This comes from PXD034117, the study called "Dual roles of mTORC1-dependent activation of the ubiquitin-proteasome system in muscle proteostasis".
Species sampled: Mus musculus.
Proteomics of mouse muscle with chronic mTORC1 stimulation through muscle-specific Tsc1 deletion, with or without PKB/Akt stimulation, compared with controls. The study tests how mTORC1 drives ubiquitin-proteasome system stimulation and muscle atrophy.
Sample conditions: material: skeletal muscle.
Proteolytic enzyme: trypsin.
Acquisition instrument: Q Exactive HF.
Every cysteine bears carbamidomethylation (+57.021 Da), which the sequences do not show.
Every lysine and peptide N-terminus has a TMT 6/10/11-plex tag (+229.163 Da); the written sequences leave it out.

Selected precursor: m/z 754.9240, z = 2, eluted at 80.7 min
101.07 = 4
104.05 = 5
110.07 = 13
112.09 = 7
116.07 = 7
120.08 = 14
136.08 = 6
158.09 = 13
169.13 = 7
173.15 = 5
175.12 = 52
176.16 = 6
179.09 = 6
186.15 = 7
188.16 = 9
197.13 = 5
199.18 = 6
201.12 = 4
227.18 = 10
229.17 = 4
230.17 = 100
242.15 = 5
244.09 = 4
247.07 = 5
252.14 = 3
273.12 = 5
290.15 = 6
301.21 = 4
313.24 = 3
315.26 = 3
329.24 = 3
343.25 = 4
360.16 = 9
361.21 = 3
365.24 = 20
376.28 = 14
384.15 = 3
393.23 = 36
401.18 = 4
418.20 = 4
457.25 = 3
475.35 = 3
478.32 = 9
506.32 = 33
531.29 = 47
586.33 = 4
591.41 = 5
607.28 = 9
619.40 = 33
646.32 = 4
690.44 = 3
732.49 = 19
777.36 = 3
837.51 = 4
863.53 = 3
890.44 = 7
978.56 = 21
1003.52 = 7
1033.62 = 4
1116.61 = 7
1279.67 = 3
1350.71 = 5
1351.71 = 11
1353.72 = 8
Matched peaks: y1 175.12, y2 290.15, y3 418.20, y4 531.29, y5 646.32, y6 777.36, y7 890.44, y8 1003.52, y9 1116.61, b1 393.23, b2 506.32, b3 619.40, b4 732.49, b5 863.53, b6 978.56, y1-NH3 158.09, y2-NH3 273.12, y3-NH3 401.18, a1 365.24, a2 478.32, a3 591.41, int LL-CO 199.18, int LL 227.18, int LQ 242.15, int QD 244.09, int MD 247.07, int LMD 360.16, Imm-Q 101.07, Imm-M 104.05, Imm-R-NH3 112.09, Imm-Y 136.08, tag ion 230.17
ID: YLLLMDLQDR
Reliability: confident, 99%
Close rivals: none in contention
Modifications: only the fixed ones; Error: +4.2 ppm; Backbone bonds with an ion: 9 of 9; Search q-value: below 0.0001